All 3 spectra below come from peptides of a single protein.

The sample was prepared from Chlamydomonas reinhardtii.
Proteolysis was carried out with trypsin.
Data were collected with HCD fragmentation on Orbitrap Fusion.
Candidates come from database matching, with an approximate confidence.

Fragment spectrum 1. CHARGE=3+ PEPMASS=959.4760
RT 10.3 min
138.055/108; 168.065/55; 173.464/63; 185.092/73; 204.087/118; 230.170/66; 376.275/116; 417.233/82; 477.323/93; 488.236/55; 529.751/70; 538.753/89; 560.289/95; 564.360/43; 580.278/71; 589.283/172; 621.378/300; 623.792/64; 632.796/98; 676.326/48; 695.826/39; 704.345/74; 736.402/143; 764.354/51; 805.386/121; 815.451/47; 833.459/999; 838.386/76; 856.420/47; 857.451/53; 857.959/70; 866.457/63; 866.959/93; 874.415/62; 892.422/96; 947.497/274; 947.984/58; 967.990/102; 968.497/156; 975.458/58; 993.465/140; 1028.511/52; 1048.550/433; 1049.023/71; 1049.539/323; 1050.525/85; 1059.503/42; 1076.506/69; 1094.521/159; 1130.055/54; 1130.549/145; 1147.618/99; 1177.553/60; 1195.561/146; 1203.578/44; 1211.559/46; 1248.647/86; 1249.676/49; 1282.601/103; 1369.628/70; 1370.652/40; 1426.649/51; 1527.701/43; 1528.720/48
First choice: [TMT6plex]-NTDGSTSTTTSSGTTTVTNPDGSTK[TMT6plex], probability 0.99
Assigned peaks:
m/z 230.170: whole tag
m/z 376.275: y1
m/z 417.233: y6^2+
m/z 477.323: y2
m/z 560.289: b3
m/z 564.360: y3
m/z 621.378: y4
m/z 704.345: b5
m/z 736.402: y5
m/z 805.386: b6
m/z 815.451: y6-H2O
m/z 833.459: y6
m/z 874.415: b7-H2O
m/z 892.422: b7
m/z 947.497: y7
m/z 975.458: b8-H2O
m/z 993.465: b8
m/z 1048.550: y8
m/z 1076.506: b9-H2O
m/z 1094.521: b9
m/z 1130.549: y21^2+
m/z 1147.618: y9
m/z 1177.553: b10-H2O
m/z 1195.561: b10
m/z 1248.647: y10
m/z 1282.601: b11
m/z 1369.628: b12
m/z 1426.649: b13
m/z 1527.701: b14

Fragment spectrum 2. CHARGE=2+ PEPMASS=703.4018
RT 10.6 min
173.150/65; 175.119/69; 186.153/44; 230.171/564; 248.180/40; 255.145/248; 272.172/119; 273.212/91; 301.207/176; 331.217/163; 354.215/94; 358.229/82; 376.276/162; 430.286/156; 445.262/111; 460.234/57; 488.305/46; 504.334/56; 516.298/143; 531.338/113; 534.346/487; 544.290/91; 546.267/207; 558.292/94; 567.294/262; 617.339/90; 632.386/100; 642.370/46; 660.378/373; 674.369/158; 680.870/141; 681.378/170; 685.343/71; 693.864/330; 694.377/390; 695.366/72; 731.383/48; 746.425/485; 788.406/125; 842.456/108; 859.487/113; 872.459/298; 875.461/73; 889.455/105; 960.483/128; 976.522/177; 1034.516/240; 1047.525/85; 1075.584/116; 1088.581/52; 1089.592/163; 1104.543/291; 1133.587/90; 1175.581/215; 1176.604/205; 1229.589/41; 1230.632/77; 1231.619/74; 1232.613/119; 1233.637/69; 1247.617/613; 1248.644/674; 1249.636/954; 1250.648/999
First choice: [TMT6plex]-TVTEPDGTK[TMT6plex], probability 0.99
Assigned peaks:
m/z 230.171: whole tag
m/z 331.217: b1
m/z 376.276: y1
m/z 430.286: b2
m/z 531.338: b3
m/z 534.346: y3
m/z 632.386: a4
m/z 642.370: b4-H2O
m/z 660.378: b4
m/z 746.425: y5
m/z 872.459: b6
m/z 875.461: y6
m/z 976.522: y7
m/z 1075.584: y8

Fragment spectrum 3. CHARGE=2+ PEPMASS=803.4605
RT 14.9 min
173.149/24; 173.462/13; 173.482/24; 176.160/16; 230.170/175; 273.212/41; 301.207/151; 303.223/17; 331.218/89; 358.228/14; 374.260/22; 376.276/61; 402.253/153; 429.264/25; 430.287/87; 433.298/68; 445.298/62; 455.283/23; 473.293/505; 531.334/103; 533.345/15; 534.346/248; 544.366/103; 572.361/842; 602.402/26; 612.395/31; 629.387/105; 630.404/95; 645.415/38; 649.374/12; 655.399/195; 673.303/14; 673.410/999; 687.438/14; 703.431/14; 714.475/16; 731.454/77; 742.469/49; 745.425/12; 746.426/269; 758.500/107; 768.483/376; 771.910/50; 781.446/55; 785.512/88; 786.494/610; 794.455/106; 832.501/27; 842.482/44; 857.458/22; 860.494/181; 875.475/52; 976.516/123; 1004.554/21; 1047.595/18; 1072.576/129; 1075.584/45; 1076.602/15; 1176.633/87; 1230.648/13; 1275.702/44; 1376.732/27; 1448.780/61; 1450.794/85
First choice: [TMT6plex]-TVTVTEPDGTK[TMT6plex], probability 0.98
Assigned peaks:
m/z 230.170: whole tag
m/z 303.223: a1
m/z 331.218: b1
m/z 376.276: y1
m/z 430.287: b2
m/z 531.334: b3
m/z 534.346: y3
m/z 612.395: b4-H2O
m/z 630.404: b4
m/z 649.374: y4
m/z 731.454: b5
m/z 746.426: y5
m/z 794.455: parent-H2O^2+
m/z 832.501: a6
m/z 842.482: b6-H2O
m/z 857.458: y6-H2O
m/z 860.494: b6
m/z 875.475: y6
m/z 976.516: y7
m/z 1072.576: b8
m/z 1075.584: y8
m/z 1176.633: y9
m/z 1230.648: b10
m/z 1275.702: y10

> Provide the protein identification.
Centromere protein J C-terminal domain-containing protein (CHLRE_06g303200v5, A0A2K3DR82).